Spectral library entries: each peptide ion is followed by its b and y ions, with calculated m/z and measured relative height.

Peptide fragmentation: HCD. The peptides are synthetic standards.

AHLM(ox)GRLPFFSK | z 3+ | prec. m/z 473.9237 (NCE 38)
147.113 38% = y(1)
209.103 100% = b(2)
234.145 40% = y(2)
313.171 2% = y(5)++
322.187 16% = b(3)
341.676 10% = b(6)++
381.213 11% = y(3)
398.218 13% = b(7)++
446.745 8% = b(8)++
476.274 3% = y(8)++
520.279 6% = b(9)++
528.282 2% = y(4)
606.334 3% = y(10)++
625.334 8% = y(5)
951.541 7% = y(8)

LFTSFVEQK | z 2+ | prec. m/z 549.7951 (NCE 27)
147.113 3% = y(1)
261.160 33% = b(2)
275.171 7% = y(2)
325.679 1% = y(5)++
362.207 5% = b(3)
404.214 7% = y(3)
419.719 2% = y(7)++
449.239 1% = b(4)
493.253 2% = y(8)++
503.282 7% = y(4)
596.308 1% = b(5)
650.351 12% = y(5)
695.376 1% = b(6)
737.383 25% = y(6)
824.419 1% = b(7)
838.430 100% = y(7)
952.477 1% = b(8)
985.499 15% = y(8)

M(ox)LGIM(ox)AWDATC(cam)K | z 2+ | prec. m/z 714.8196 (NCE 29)
147.113 16% = y(1)
261.127 100% = b(2)
307.143 36% = y(2)
318.148 60% = b(3)
408.191 27% = y(3)
431.232 20% = b(4)
479.228 34% = y(4)
499.707 8% = y(8)++
556.249 3% = y(9)++
578.268 9% = b(5)
584.760 4% = y(10)++
594.255 46% = y(5)
641.302 6% = y(11)++
649.305 5% = b(6)
780.334 39% = y(6)
835.384 2% = b(7)
851.372 55% = y(7)
950.411 3% = b(8)
998.407 61% = y(8)
1111.491 17% = y(9)
1168.513 73% = y(10)
1281.597 5% = y(11)